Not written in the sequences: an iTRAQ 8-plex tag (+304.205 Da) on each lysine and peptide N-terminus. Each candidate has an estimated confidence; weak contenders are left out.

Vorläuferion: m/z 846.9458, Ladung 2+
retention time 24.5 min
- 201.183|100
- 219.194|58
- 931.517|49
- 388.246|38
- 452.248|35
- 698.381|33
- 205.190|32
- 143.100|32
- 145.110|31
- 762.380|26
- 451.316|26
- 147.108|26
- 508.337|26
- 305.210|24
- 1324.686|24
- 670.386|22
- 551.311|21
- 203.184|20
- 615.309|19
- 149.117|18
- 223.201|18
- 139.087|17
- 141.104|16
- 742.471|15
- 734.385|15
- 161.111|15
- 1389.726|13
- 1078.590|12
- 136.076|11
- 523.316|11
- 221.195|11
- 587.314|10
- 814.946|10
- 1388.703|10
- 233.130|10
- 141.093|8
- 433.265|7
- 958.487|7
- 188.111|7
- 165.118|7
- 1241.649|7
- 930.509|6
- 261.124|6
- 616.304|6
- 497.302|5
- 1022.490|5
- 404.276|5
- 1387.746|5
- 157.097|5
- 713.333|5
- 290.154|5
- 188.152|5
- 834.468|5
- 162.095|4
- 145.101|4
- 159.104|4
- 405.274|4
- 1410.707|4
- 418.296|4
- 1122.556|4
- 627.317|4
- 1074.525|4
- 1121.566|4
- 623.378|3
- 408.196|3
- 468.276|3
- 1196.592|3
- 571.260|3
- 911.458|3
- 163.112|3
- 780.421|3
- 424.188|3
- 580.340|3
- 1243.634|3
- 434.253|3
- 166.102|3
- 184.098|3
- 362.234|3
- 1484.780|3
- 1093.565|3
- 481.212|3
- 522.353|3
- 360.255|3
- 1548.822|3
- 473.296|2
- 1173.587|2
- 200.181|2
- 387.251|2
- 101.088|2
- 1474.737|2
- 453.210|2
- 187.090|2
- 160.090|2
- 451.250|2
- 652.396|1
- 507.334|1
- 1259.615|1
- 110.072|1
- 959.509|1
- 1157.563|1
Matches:
  M(+15.99)YFPYYGK 99%
Elemental formula: C68[13C]14H117N15[15N]2O19S
Calculated monoisotopic mass: 1691.8843 Da
Explained intensity: 31%
Bond coverage: 7 of 7
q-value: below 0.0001
From protein: Sodium/potassium-transporting ATPase subunit beta (A0A3Q1F2J2)
Position in protein: 214-221
Organism: Acanthochromis polyacanthus
Observed mass: 1691.877 Da
Stretches of unproven order: none
Peaks accounted for: 931.517 [y5]; 452.248 [b1]; 698.381 [b3-CH4SO]; 762.380 [b3]; 451.316 [y1]; 508.337 [y2]; 305.210 [whole tag]; 551.311 [b2-CH4SO]; 615.309 [b2]; 734.385 [a3]; 1078.590 [y6]; 136.076 [imm(Y)]; 587.314 [a2]; 814.946 [precursor-CH4SO++]; 1241.649 [y7]; 1022.490 [b5]; 834.468 [y4]; 1121.566 [b6-CH4SO]; 424.188 [internal PYY]

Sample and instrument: The sample was obtained from Acanthochromis polyacanthus. Sample details: material: whole brain; time: juvenile, 5 weeks old; extract: protein, tryptic peptides, SCX fractionated; mixed channels: control and elevated CO2 (short-term, long-term, inter-generational) for sensitive and tolerant parental phenotypes. Proteolytic enzyme: trypsin. MS used: Q Exactive HF.